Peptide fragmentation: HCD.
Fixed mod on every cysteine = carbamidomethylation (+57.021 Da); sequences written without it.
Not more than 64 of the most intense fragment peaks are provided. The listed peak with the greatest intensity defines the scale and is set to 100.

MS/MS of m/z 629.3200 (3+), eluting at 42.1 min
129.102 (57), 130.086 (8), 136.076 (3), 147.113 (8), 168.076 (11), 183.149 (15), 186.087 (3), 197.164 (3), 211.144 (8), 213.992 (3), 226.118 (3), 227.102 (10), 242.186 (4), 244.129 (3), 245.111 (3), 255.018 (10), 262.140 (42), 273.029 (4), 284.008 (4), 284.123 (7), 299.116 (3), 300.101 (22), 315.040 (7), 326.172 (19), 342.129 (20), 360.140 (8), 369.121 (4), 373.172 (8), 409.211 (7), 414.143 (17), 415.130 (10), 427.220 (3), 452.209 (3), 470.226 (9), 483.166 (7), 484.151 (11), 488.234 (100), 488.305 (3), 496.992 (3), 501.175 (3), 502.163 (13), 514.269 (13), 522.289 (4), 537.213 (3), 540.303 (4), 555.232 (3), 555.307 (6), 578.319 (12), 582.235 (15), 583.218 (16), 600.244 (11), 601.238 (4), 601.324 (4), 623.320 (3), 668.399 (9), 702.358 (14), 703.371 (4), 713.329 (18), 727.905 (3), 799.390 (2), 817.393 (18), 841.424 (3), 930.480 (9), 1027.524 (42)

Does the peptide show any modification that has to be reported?
No, none to report.

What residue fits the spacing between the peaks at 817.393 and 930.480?
The gap amounts to 113.087; the matching residue is leucine or isoleucine (L/I) at residue mass 113.084.

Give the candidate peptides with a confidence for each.
- QGMDSVIKPLDTIPEDK (90%)

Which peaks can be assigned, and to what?
- 488.23: y4
- 129.10: y1-18
- 1027.52: y9
- 262.14: y2
- 300.10: b3-17
- 342.13: int. PED
- 326.17: int. PLD
- 713.33: b7-18
- 817.39: y7
- 414.14: b4-18
- 183.15: int. PL-28
- 702.36: y6
- 514.27: y9^2
- 502.16: b5-17
- 578.32: y10^2
- 600.24: b6-18
- 168.08: b2-18
- 415.13: b4-17
- 227.10: int. PE
- 930.48: y8
- 470.23: y4-18
- 211.14: int. PL
- 147.11: y1
- 130.09: y1-17
- 373.17: y3-18
- 242.19: int. IK
- 601.24: b6-17
- 601.32: y5
- 540.30: int. PLDTI
- 501.18: b5-18
- 841.42: b8-18
- 727.91: y13^2
- 244.13: y2-18
- 623.32: precursor-18^3
- 186.09: b2
- 245.11: y2-17
- 299.12: b3-18
- 427.22: int. PLDT
- 799.39: y7-18

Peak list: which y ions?
y1, y2, y4, y5, y6, y7, y8, y9, y10 and y13.